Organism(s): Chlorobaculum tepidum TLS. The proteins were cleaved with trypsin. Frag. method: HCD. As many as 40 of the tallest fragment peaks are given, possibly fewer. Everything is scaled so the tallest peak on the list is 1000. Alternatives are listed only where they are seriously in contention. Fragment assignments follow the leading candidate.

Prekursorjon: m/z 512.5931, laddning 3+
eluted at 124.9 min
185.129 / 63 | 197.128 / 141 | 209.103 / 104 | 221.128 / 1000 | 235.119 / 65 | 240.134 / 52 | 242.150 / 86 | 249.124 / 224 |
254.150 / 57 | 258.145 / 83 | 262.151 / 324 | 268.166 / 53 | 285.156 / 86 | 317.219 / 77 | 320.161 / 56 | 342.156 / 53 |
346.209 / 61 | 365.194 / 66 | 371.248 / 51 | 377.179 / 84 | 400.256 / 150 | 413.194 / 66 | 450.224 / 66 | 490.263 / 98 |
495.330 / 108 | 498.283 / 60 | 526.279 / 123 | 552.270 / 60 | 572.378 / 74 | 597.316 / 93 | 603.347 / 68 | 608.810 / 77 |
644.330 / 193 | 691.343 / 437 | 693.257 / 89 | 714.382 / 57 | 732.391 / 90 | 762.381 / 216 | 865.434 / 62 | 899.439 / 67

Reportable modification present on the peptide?
No, there is none to report.

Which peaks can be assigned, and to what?
y6+ 691.34; y7+ +A 762.38; y8+ +H 899.44; y8++ 450.22; y10++ +GF 552.27; y11++ +L 608.81; y12++ +A 644.33; b2+ +TF 249.12; b3+ +A 320.16; b5+ +LG 490.26; y2-H2O+ 258.15; a2+ 221.13; internal-AL 185.13; internal-HA 209.10; internal-ALG 242.15; internal-GFH 342.16; internal-GFHA 413.19

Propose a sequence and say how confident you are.
TFALGFHAPGNFEK (99%)

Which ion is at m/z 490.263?
m/z 490.263, ion b5+, the first 5 residues (TFALG), charge 1+.

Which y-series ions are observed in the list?
y6, y7, y8, y10, y11 and y12.

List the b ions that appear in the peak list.
b2, b3 and b5.

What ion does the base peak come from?
Peak at m/z 221.128, assigned a2+: the first 2 residues (TF), charge 1+, minus CO.